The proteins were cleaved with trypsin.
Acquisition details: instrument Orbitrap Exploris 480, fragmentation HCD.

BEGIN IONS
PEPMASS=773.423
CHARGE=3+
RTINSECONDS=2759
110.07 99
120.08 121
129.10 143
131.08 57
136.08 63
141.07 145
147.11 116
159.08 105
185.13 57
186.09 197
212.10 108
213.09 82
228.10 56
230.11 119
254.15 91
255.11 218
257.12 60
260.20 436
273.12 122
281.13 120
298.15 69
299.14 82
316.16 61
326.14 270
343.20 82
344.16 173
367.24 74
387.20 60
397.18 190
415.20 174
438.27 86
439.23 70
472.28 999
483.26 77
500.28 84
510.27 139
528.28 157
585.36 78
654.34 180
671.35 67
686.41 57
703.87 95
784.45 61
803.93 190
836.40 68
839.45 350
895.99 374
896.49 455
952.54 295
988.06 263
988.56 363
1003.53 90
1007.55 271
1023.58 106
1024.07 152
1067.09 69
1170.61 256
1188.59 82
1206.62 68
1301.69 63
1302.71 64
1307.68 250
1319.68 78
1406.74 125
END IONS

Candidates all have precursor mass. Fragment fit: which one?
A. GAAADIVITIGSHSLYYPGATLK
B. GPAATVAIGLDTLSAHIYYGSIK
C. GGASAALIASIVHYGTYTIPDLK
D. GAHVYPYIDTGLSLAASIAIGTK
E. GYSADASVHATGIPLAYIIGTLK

The peptide is GGASAALIASIVHYGTYTIPDLK (C). Number of matched b and y ions: 4 for A, 2 for B, 23 for C, 3 for D and 2 for E.

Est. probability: 0.99
Identified fragments:
ion	m/z
imm. H	110.07
y1-H2O	129.10
int. AS-CO	131.08
imm. Y	136.08
int. AS-H2O	141.07
y1	147.11
int. AS	159.08
int. AL	185.13
b3	186.09
int. ASA-H2O	212.10
int. PD	213.09
int. ASA	230.11
b4-H2O	255.11
y2	260.20
b4	273.12
a5	316.16
int. SAAL	343.20
b5	344.16
a6	387.20
b6-H2O	397.18
b6	415.20
y4	472.28
a7	500.28
b7-H2O	510.27
b7	528.28
y5	585.36
y11^2	654.34
y6	686.41
y12^2	703.87
y14^2	803.93
y15^2	839.45
y16^2	895.99
y16^2 M+1	896.49
y17^2	952.54
y18^2	988.06
y18^2 M+1	988.56
y9	1007.55
y19^2	1023.58
y19^2 M+1	1024.07
y20^2	1067.09
y10	1170.61
y11	1307.68
y12	1406.74